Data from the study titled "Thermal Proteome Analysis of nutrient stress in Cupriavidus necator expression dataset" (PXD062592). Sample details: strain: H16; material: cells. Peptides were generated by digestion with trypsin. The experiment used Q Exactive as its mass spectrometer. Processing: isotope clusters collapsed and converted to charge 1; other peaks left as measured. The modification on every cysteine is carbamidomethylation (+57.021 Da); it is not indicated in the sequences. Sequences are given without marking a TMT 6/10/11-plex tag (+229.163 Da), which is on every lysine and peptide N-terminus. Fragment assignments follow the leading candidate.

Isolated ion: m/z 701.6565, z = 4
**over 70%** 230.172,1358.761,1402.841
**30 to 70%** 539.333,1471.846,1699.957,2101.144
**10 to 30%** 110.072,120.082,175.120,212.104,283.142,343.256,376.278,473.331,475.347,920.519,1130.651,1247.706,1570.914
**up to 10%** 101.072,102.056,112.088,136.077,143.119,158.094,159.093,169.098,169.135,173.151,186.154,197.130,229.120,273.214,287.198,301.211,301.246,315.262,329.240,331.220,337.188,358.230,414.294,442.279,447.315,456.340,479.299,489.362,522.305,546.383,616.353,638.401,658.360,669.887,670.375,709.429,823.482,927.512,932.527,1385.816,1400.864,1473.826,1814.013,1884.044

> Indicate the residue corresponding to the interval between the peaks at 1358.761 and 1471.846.
The residue mass of leucine or isoleucine (L/I) is 113.084, which matches the gap of 113.085.

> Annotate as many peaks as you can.
175.120: y1, 442.279: y4, 539.333: y5, 638.401: y6, 823.482: y8, 343.256: b1, 414.294: b2, 658.360: b4, 1130.651: b6, 1358.761: b8, 1471.846: b9, 1570.914: b10, 1699.957: b11, 158.094: y1-NH3, 522.305: y5-NH3, 315.262: a1, 283.142: internal-APN, 102.056: imm E, 112.088: imm R-NH3, 230.172: whole tag

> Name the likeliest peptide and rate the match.
- LAEDKDLDLVEIAPNAVPPVAR [0.99]

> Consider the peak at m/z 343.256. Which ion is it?
The signal at m/z 343.256 corresponds to b1, namely the first residue (L), charge 1+.

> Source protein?
Translation initiation factor IF-3 (infC, A0AAE5ZCV1), residues 39 to 60.

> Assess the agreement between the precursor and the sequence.
Calculated m/z 701.6547 implies an error of +2.6 ppm.

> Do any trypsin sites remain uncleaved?
It contains 1, located after K5.